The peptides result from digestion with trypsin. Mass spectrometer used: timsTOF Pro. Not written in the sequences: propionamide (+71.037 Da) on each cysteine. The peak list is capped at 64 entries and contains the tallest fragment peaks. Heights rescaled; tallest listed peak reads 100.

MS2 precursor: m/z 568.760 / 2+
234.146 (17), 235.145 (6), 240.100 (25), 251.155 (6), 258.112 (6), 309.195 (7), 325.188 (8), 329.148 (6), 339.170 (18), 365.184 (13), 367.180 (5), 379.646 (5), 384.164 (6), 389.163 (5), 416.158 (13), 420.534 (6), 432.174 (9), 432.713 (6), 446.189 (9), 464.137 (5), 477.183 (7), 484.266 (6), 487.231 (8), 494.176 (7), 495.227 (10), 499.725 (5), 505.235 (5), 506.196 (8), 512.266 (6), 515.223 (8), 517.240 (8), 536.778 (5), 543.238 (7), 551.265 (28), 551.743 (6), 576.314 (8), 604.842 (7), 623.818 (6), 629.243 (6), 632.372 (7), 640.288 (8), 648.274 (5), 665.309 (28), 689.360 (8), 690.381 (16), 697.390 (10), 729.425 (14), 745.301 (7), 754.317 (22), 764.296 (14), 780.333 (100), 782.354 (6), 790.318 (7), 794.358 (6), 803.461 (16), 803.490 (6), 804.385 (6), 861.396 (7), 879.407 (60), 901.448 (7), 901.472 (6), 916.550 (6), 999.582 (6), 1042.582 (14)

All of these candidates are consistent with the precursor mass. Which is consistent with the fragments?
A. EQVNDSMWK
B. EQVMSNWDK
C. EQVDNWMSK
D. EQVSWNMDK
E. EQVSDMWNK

Option: C; peptide: EQVDNWMSK.

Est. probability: 0.99
Fragment assignments:
| m/z | ion |
|---|---|
| 234.146 | y2+ |
| 240.100 | b2-H2O+ |
| 258.112 | b2+ |
| 329.148 | internal-VDN |
| 339.170 | b3-H2O+ |
| 365.184 | y3+ |
| 416.158 | internal-DNW |
| 432.174 | internal-NWM |
| 495.227 | y8-H2O++ |
| 515.223 | internal-VDNW |
| 551.265 | y4+ |
| 648.274 | y5-NH3+ |
| 665.309 | y5+ |
| 754.317 | b6-H2O+ |
| 780.333 | y6+ |
| 861.396 | y7-H2O+ |
| 879.407 | y7+ |